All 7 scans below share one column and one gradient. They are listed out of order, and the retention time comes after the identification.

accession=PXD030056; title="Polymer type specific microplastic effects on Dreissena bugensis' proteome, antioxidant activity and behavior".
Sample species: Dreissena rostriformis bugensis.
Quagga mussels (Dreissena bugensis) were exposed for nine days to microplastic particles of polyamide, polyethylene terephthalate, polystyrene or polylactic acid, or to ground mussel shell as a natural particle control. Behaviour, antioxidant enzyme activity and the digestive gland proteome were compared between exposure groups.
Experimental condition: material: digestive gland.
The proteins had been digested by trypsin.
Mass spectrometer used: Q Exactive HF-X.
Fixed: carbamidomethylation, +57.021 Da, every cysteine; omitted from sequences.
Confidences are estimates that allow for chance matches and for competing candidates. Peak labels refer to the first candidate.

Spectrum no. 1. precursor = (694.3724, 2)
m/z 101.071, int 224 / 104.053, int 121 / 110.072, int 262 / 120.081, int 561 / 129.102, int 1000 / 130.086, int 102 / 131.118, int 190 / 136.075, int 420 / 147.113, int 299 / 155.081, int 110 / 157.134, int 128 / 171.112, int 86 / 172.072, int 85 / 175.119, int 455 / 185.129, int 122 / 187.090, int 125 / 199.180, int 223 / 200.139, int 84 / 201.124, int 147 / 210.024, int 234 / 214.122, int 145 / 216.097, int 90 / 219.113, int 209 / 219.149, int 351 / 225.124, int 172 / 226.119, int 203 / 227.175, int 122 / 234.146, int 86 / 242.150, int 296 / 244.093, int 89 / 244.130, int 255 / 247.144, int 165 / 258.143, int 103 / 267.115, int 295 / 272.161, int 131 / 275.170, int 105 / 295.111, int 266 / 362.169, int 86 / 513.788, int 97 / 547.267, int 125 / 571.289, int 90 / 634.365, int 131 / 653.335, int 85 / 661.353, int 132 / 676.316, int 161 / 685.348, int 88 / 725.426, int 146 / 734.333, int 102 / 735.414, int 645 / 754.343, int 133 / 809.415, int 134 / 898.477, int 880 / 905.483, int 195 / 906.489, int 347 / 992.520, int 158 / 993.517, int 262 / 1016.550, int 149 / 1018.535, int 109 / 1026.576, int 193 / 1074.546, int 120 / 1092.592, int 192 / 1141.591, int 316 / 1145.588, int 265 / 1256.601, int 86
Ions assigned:
| m/z | ion |
|---|---|
| 175.119 | y1 |
| 634.365 | y5 |
| 735.414 | y6 |
| 898.477 | y7 |
| 1026.576 | y8 |
| 513.788 | y8^2 |
| 1141.591 | y9 |
| 247.144 | b2 |
| 362.169 | b3 |
| 653.335 | b5 |
| 219.149 | a2 |
| 120.081 | immonium F |
| 136.075 | immonium Y |
Sequence: VFDKYTVNFVR
Match confidence: 99%
RT (min): 82.7

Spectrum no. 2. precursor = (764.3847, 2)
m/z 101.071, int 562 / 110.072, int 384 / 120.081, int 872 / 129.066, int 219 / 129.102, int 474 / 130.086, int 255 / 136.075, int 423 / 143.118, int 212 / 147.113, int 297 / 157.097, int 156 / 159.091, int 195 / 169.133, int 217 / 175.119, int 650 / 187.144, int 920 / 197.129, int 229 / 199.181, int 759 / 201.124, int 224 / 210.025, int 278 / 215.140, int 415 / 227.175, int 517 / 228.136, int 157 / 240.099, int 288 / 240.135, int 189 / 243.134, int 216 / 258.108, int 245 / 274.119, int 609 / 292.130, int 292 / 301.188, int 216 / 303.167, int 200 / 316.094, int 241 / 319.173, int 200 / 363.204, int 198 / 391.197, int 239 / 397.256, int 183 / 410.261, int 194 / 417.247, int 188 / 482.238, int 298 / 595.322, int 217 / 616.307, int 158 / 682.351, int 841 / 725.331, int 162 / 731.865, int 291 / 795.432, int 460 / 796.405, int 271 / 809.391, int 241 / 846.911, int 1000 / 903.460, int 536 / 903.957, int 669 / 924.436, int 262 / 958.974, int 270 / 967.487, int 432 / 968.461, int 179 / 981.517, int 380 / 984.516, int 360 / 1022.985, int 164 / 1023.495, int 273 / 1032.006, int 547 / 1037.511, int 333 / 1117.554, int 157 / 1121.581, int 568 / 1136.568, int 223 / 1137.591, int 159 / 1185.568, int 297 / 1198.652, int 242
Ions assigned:
| m/z | ion |
|---|---|
| 175.119 | y1 |
| 319.173 | y3 |
| 482.238 | y4 |
| 595.322 | y5 |
| 682.351 | y6 |
| 795.432 | y7 |
| 981.517 | y8 |
| 1185.568 | y10 |
| 215.140 | b2 |
| 1121.581 | y10-CH4SO |
| 197.129 | b2-H2O |
| 187.144 | a2 |
| 101.071 | immonium Q |
| 136.075 | immonium Y |
| 159.091 | immonium W |
Sequence: TLQGM[+15.9949]WLSLYGSR
Match confidence: 99%
Apparently also in the isolation window: GSFVVLDGETFEVK [z=2] - y1 147.113, b3 292.130, b4 391.197, y8 924.436, y9 1037.511
RT (min): 115.8

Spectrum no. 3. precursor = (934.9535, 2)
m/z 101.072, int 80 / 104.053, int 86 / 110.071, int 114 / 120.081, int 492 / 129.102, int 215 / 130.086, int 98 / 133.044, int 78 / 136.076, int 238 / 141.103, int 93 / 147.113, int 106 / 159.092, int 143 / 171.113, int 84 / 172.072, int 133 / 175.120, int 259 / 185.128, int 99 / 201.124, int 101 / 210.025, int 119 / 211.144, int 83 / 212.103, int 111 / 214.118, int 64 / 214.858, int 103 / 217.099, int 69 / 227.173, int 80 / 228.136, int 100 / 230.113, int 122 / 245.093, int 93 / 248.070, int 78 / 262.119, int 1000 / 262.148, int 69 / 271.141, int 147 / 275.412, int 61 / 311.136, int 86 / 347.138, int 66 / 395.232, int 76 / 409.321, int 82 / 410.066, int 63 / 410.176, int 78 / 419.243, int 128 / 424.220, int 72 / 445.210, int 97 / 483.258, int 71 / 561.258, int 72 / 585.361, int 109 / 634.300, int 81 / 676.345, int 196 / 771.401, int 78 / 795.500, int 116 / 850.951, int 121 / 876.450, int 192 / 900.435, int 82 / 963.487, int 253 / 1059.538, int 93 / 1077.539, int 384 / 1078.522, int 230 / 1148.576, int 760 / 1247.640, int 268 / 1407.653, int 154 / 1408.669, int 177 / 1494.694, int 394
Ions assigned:
| m/z | ion |
|---|---|
| 175.120 | y1 |
| 419.243 | y3 |
| 676.345 | y5 |
| 876.450 | y7 |
| 963.487 | y8 |
| 1077.539 | y9 |
| 1148.576 | y10 |
| 1247.640 | y11 |
| 1407.653 | y12 |
| 1494.694 | y13 |
| 262.119 | b2 |
| 1059.538 | y9-H2O |
| 245.093 | b2-NH3 |
| 445.210 | b4-NH3 |
| 171.113 | int(VA) |
| 201.124 | int(LS) |
| 228.136 | int(NL) |
| 248.070 | int(SC) |
| 347.138 | int(SCV) |
| 101.072 | immonium Q |
| 104.053 | immonium M |
| 120.081 | immonium F |
| 133.044 | immonium C(cam) |
Sequence: FNLSCVANSSIQELMR
Match confidence: 99%
RT (min): 138.9

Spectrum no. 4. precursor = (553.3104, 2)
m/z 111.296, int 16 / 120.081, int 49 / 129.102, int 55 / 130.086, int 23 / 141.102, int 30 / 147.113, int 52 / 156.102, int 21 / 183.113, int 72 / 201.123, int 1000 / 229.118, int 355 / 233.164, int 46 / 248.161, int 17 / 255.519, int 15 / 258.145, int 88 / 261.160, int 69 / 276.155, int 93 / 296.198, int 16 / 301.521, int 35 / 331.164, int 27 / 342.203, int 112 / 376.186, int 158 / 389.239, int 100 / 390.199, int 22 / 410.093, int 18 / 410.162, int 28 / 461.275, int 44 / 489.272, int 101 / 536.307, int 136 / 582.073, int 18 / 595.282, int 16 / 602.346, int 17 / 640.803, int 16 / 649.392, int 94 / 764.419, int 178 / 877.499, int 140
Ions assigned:
| m/z | ion |
|---|---|
| 147.113 | y1 |
| 276.155 | y2 |
| 389.239 | y3 |
| 536.307 | y4 |
| 649.392 | y5 |
| 764.419 | y6 |
| 877.499 | y7 |
| 229.118 | b2 |
| 342.203 | b3 |
| 129.102 | y1-H2O |
| 130.086 | y1-NH3 |
| 258.145 | y2-H2O |
| 201.123 | a2 |
| 233.164 | int(IF-CO) |
| 261.160 | int(IF) |
| 376.186 | int(DIF) |
| 390.199 | int(FIE) |
| 489.272 | int(LDIF) |
| 120.081 | immonium F |
Sequence: DLLDIFIEK
Match confidence: 99%
RT (min): 157.6

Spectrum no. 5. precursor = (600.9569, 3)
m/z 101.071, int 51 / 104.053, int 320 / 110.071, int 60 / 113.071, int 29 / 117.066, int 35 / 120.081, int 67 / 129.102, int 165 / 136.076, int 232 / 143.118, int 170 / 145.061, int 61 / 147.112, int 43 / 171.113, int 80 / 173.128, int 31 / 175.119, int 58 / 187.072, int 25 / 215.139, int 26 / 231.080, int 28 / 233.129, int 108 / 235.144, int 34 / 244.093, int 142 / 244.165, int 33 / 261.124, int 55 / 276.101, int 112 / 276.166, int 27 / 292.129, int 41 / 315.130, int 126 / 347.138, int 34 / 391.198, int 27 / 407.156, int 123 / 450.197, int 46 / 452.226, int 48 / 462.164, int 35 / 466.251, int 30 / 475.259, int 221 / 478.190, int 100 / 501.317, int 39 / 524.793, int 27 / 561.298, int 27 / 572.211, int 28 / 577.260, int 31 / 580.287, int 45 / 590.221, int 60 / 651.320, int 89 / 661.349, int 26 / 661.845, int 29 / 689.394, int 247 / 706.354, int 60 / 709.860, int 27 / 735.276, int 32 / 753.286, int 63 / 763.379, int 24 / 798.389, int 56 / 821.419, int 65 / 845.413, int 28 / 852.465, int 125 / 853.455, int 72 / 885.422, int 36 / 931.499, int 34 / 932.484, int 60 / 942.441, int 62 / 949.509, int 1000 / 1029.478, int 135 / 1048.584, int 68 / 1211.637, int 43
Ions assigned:
| m/z | ion |
|---|---|
| 147.112 | y1 |
| 244.165 | y2 |
| 501.317 | y4 |
| 689.394 | y6 |
| 852.465 | y7 |
| 949.509 | y8 |
| 475.259 | y8^2 |
| 1048.584 | y9 |
| 524.793 | y9^2 |
| 1211.637 | y10 |
| 763.379 | y13^2 |
| 145.061 | b2 |
| 276.101 | b3 |
| 347.138 | b4 |
| 462.164 | b5 |
| 590.221 | b6 |
| 753.286 | b7 |
| 129.102 | y1-H2O |
| 931.499 | y8-H2O |
| 932.484 | y8-NH3 |
| 466.251 | y8-H2O^2 |
| 661.349 | y11-H2O^2 |
| 661.845 | y11-NH3^2 |
| 572.211 | b6-H2O |
| 735.276 | b7-H2O |
| 117.066 | a2 |
| 187.072 | int(AD) |
| 233.129 | int(PY-CO) |
| 244.093 | int(DQ) |
| 261.124 | int(PY) |
| 292.129 | int(QY) |
| 315.130 | int(ADQ) |
| 391.198 | int(QYV) |
| 407.156 | int(DQY) |
| 478.190 | int(ADQY) |
| 706.354 | int(PYSTTR) |
| 101.071 | immonium Q |
| 104.053 | immonium M |
| 136.076 | immonium Y |
Sequence: SGMADQYVPYSTTRPK
Match confidence: 99%
Apparently also in the isolation window: GISGSFAQYNR [z=2] - b2 171.113, y1 175.119, y3 452.226, y4 580.287, y5 651.320, y6 798.389, y7 885.422, y8 942.441, y9 1029.478
RT (min): 65.2

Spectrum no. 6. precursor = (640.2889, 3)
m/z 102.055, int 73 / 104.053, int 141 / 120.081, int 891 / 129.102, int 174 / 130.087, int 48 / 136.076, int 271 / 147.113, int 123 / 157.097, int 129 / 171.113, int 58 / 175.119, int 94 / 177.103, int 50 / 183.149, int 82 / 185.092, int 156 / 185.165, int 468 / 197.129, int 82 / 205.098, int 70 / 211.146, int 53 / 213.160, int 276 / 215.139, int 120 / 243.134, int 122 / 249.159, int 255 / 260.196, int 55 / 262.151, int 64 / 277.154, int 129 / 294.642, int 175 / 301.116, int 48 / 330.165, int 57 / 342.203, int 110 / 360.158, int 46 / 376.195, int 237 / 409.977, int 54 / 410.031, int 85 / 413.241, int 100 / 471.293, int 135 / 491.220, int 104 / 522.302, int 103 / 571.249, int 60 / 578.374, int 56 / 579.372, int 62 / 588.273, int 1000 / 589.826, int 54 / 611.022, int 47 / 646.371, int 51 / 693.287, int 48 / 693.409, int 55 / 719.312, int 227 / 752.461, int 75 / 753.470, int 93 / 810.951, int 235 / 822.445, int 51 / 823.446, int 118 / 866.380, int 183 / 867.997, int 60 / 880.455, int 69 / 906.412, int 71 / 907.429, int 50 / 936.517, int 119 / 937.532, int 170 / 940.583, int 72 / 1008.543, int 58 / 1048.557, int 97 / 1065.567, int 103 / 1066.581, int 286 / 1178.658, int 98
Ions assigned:
| m/z | ion |
|---|---|
| 175.119 | y1 |
| 262.151 | y2 |
| 376.195 | y3 |
| 491.220 | y4 |
| 588.273 | y5 |
| 294.642 | y5^2 |
| 719.312 | y6 |
| 360.158 | y6^2 |
| 866.380 | y7 |
| 277.154 | b2 |
| 906.412 | b9 |
| 571.249 | y5-NH3 |
| 249.159 | a2 |
| 301.116 | int(AGGD) |
| 102.055 | immonium E |
| 104.053 | immonium M |
| 120.081 | immonium F |
| 136.076 | immonium Y |
Sequence: YIISAGGDEFFMPDNSR
Match confidence: 90%
RT (min): 122.8

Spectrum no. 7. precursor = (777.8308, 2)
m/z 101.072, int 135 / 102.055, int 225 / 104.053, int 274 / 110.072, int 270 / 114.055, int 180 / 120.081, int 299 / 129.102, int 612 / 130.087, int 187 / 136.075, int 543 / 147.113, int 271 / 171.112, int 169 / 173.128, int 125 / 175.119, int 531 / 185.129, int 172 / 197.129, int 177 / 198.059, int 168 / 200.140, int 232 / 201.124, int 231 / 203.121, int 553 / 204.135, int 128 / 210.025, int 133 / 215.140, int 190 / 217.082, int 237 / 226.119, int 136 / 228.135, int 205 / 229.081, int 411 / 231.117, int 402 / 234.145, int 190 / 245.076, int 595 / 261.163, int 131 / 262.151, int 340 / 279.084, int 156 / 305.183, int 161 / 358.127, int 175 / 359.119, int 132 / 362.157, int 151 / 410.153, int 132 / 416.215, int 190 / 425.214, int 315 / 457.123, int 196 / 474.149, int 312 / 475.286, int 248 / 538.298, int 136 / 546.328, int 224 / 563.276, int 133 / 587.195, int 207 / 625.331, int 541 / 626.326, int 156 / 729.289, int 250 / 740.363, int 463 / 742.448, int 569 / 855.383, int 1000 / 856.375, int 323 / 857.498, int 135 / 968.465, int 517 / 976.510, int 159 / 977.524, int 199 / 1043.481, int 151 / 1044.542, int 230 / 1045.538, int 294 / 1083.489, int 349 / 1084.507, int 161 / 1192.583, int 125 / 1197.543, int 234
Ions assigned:
| m/z | ion |
|---|---|
| 175.119 | y1 |
| 262.151 | y2 |
| 425.214 | y3 |
| 538.298 | y4 |
| 625.331 | y5 |
| 740.363 | y6 |
| 855.383 | y7 |
| 968.465 | y8 |
| 1083.489 | y9 |
| 1197.543 | y10 |
| 114.055 | b1 |
| 229.081 | b2 |
| 358.127 | b3 |
| 587.195 | b5 |
| 359.119 | int(DEN) |
| 474.149 | int(DEND) |
| 102.055 | immonium E |
| 136.075 | immonium Y |
Sequence: [+42.0106]-ADENDIDDSLYSR
Match confidence: 99%
RT (min): 98.0